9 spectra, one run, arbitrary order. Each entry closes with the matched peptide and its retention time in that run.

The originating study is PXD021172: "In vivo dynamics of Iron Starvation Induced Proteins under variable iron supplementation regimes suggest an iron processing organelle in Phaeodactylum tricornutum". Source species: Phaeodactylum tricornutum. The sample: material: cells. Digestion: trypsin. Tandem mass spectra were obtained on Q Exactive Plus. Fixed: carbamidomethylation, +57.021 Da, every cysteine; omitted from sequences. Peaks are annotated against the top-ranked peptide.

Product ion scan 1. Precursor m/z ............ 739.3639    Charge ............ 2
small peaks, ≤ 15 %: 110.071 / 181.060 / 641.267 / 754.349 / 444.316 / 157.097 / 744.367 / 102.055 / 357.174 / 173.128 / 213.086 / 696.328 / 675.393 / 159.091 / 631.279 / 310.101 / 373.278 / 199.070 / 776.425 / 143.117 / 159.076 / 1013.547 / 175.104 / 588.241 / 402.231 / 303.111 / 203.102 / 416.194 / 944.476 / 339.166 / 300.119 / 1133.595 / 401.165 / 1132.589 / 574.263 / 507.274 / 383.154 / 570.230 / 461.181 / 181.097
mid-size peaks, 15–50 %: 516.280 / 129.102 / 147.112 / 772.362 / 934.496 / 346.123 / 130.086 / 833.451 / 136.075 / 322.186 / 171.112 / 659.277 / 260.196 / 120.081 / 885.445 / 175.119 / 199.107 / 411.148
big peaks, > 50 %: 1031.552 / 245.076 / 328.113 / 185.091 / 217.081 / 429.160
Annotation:
  1031.552 y10
  245.076 b2
  328.113 b3-H2O
  185.091 internal TT-H2O
  217.081 a2
  429.160 b4-H2O
  516.280 y10^2
  129.102 y1-H2O
  147.112 y1
  934.496 y9
  346.123 b3
  130.086 y1-NH3
  833.451 y8
  171.112 internal TP-CO
  260.196 y2
  199.107 internal TP
  444.316 y4
  102.055 imm(E)
  357.174 internal TPTG
  373.278 y3
  776.425 y7
  159.076 internal TG
  1013.547 y10-H2O
  588.241 internal PTGTCA
  303.111 internal CAA
  203.102 internal TT
  416.194 internal CAAL
  1133.595 y11 M+1
  1132.589 y11
  507.274 y10-H2O^2
  181.097 internal TP-H2O
Peptide matches:
- DETTPTGTCAALIK | secure, 99%
RT (min): 37.3

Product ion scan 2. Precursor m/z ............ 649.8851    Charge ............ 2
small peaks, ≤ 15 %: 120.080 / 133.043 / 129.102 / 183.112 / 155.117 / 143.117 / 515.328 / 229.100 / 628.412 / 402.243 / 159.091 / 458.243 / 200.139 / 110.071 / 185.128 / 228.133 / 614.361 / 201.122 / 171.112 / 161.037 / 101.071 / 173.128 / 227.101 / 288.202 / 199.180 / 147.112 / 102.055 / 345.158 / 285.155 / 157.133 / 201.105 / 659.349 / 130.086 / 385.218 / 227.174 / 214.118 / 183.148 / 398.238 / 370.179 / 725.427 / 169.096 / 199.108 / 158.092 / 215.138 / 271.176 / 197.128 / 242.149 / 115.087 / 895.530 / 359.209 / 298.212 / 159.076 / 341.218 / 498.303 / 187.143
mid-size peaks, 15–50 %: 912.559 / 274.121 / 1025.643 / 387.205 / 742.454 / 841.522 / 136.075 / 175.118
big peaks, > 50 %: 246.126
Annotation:
  246.126 a2
  912.559 y8
  274.121 b2
  1025.643 y9
  387.205 b3
  742.454 y6
  841.522 y7
  175.118 y1
  133.043 a1
  143.117 internal AV-CO
  515.328 y4
  628.412 y5
  402.243 y3
  458.243 b4
  200.139 internal NL-CO
  185.128 internal LA
  228.133 internal NL
  171.112 internal AV
  288.202 y2
  199.180 internal LL-CO
  285.155 internal AVN
  157.133 internal LA-CO
  385.218 y3-NH3
  227.174 internal LL
  214.118 internal VN
  398.238 internal LAVN
  725.427 y6-NH3
  158.092 y1-NH3
  271.176 y2-NH3
  895.530 y8-NH3
  359.209 a3
  298.212 internal LLA
  341.218 internal NLL
  498.303 y4-NH3
Peptide matches:
- CLLAVNLLNLR | secure, 99%
RT (min): 70.1

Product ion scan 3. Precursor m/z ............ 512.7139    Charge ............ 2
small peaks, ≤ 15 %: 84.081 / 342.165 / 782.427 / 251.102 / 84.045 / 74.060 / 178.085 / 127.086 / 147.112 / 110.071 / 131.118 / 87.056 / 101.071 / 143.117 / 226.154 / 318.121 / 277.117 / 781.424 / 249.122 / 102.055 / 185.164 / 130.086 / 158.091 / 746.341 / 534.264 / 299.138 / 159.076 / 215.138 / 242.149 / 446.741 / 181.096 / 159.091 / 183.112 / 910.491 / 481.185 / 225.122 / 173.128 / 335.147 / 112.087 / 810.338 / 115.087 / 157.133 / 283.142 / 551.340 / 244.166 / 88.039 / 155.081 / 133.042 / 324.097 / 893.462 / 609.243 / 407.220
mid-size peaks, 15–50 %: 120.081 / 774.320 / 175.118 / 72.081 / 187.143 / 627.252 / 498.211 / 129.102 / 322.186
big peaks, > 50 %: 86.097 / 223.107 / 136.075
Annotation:
  223.107 a2
  136.075 imm(Y)
  120.081 imm(F)
  774.320 y5
  175.118 y1
  627.252 y4
  498.211 y3
  251.102 b2
  84.045 imm(E-H2O)
  318.121 y2-NH3
  277.117 internal FE
  249.122 internal FE-CO
  102.055 imm(E)
  158.091 y1-NH3
  481.185 y3-NH3
  335.147 y2
  112.087 imm(R-NH3)
  133.042 imm(C(cam))
  324.097 internal YC
  609.243 y4-H2O
Peptide matches:
- SYFEYCR | secure, 99%
RT (min): 32.6

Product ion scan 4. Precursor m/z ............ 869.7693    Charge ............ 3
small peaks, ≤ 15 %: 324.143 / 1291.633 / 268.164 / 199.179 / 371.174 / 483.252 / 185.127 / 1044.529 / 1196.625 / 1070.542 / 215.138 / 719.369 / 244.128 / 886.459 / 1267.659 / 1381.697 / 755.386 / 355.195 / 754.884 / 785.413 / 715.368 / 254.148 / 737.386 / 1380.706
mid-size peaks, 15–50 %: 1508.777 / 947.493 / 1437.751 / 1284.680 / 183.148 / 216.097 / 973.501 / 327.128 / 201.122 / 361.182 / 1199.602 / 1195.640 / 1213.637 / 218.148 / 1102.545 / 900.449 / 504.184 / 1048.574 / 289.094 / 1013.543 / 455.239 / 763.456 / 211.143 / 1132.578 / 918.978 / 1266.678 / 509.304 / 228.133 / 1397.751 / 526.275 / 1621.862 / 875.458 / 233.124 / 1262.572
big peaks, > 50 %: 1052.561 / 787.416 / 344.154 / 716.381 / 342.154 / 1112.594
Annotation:
  1052.561 y21^2
  344.154 b3
  1508.777 y14
  947.493 y19^2
  1437.751 y13
  183.148 internal PL-CO
  216.097 b2
  327.128 b3-NH3
  201.122 y2-NH3
  1195.640 y10
  218.148 y2
  504.184 b4
  1048.574 y9
  289.094 internal QC
  763.456 y6
  211.143 internal PL
  1132.578 y22^2
  918.978 y18^2
  1266.678 y11
  1621.862 y15
  875.458 y17^2
  268.164 internal PLG
  371.174 internal CPL
  483.252 internal PLGSGA
  185.127 internal AL
  719.369 y13^2
  755.386 y22^3
  355.195 internal PLGS
  754.884 y14^2
  1380.706 y12
Peptide matches:
- TNQCPLGSGALAGNAFGIDREFLAK | secure, 99%
RT (min): 60.9

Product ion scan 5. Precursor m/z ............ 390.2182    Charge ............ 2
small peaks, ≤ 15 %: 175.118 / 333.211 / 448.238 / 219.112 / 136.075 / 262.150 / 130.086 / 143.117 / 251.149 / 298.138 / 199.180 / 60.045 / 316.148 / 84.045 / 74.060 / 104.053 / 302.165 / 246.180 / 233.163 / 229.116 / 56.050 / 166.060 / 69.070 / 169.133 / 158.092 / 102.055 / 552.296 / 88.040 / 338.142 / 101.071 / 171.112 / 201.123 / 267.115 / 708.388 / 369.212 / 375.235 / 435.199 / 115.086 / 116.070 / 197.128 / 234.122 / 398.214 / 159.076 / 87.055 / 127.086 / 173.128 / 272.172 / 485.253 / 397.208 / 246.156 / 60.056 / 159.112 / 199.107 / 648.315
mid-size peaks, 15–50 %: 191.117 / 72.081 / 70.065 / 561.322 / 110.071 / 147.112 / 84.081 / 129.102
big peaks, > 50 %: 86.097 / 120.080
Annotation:
  86.097 imm(L/I)
  120.080 imm(F)
  191.117 a2
  72.081 imm(V)
  561.322 y5
  147.112 y1
  84.081 imm(K-NH3)
  129.102 y1-H2O
  333.211 y3
  448.238 y4
  219.112 b2
  130.086 y1-NH3
  298.138 internal LDS-H2O
  60.045 imm(S)
  316.148 internal LDS
  246.180 y2
  229.116 internal LD
  88.040 imm(D)
  201.123 internal LD-CO
  708.388 y6
Peptide matches:
- AFLDSVK | secure, 99%
RT (min): 33.4

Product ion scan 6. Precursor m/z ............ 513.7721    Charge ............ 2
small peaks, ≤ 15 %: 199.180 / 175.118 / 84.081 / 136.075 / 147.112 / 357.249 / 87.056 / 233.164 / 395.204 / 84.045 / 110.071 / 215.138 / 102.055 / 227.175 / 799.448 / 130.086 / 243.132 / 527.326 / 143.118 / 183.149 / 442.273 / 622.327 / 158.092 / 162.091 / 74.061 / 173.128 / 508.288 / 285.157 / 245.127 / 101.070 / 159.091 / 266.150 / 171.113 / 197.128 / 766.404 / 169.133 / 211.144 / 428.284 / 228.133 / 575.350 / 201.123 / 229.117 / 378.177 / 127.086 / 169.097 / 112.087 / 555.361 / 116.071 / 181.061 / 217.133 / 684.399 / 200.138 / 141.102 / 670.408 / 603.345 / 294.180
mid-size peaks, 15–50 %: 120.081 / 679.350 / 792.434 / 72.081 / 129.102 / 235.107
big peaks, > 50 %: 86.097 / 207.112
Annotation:
  86.097 imm(L/I)
  207.112 a2
  120.081 imm(F)
  679.350 y6
  792.434 y7
  235.107 b2
  175.118 y1
  136.075 imm(Y)
  87.056 imm(N)
  395.204 y3
  143.118 internal LG-CO
  622.327 y5
  158.092 y1-NH3
  508.288 y4
  285.157 internal LGN
  171.113 internal LG
  228.133 internal NL
  378.177 y3-NH3
  112.087 imm(R-NH3)
  200.138 internal NL-CO
Peptide matches:
- SFLGNLGYR | secure, 99%
RT (min): 49.3

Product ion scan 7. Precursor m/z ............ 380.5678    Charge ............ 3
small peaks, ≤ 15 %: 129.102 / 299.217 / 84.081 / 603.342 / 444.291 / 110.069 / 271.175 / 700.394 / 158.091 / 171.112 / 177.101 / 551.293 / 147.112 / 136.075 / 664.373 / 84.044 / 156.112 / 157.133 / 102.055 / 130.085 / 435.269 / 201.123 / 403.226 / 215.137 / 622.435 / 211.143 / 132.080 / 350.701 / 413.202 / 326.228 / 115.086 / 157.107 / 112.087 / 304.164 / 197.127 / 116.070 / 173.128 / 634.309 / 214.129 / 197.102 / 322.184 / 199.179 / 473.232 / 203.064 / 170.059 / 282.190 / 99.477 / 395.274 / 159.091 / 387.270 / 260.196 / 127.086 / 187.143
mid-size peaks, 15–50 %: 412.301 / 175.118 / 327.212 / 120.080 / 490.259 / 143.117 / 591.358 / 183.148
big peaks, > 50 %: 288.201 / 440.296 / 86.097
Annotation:
  288.201 y2
  440.296 b4
  86.097 imm(L/I)
  412.301 a4
  175.118 y1
  327.212 b3
  490.259 y4
  143.117 internal GL-CO
  183.148 internal LP-CO
  299.217 a3
  603.342 y5
  271.175 y2-NH3
  700.394 y6
  158.091 y1-NH3
  171.112 internal GL
  201.123 internal IS
  403.226 y3
  211.143 internal LP
  350.701 y6^2
  413.202 internal PISD
  157.107 y1-H2O
  112.087 imm(R-NH3)
  173.128 internal IS-CO
  214.129 b2
  197.102 b2-NH3
  473.232 y4-NH3
  203.064 internal SD
Peptide matches:
- RGLLPISDIR | secure, 99%
RT (min): 41.0

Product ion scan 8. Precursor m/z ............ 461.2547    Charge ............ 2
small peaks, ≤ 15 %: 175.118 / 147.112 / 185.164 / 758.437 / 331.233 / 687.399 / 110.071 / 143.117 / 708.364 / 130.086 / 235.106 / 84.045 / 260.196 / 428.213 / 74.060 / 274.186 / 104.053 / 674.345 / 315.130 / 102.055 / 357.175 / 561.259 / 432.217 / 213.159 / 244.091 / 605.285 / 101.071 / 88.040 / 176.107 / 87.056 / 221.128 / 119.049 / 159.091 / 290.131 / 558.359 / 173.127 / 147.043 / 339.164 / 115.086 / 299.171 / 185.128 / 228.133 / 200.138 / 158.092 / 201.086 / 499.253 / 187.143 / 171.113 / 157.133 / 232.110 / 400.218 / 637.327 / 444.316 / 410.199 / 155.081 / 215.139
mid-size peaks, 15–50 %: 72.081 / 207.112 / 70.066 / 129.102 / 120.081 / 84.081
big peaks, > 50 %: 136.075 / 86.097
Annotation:
  136.075 imm(Y)
  86.097 imm(L/I)
  207.112 a2
  129.102 y1-H2O
  84.081 imm(K-NH3)
  147.112 y1
  758.437 y7
  331.233 y3
  687.399 y6
  130.086 y1-NH3
  235.106 b2
  84.045 imm(E-H2O)
  260.196 y2
  428.213 internal AENI
  315.130 internal AEN
  102.055 imm(E)
  357.175 internal ENI
  244.091 internal EN
  87.056 imm(N)
  558.359 y5
  339.164 internal ENI-H2O
  299.171 internal NIA
  185.128 internal IA
  228.133 internal NI
  200.138 internal NI-CO
  201.086 internal AE
  157.133 internal IA-CO
  444.316 y4
Peptide matches:
- YAENIALK | secure, 99%
RT (min): 27.7

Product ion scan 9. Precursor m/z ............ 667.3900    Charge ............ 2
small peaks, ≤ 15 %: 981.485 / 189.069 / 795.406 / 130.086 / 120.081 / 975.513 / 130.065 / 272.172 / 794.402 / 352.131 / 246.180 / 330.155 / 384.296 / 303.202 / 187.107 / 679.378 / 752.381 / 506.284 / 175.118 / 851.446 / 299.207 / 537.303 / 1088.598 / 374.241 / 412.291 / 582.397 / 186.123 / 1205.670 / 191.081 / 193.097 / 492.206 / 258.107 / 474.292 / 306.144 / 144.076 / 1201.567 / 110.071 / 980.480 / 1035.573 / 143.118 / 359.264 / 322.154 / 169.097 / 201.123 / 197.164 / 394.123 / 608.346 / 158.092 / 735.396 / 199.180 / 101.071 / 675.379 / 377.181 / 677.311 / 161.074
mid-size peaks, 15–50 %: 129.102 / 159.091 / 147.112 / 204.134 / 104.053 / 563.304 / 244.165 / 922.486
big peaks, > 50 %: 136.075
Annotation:
  136.075 imm(Y)
  129.102 y1-H2O
  147.112 y1
  922.486 y8
  130.086 y1-NH3
  975.513 b9
  246.180 y2
  384.296 a4
  752.381 y6
  851.446 y7
  299.207 b3
  1088.598 b10
  412.291 b4
  582.397 b6
  186.123 b2
  1205.670 y11
  474.292 y4
  1035.573 y9
  359.264 y3
  169.097 b2-NH3
  394.123 internal YDD
Peptide matches:
- KGLIAVYDDLVK | secure, 99%
RT (min): 50.5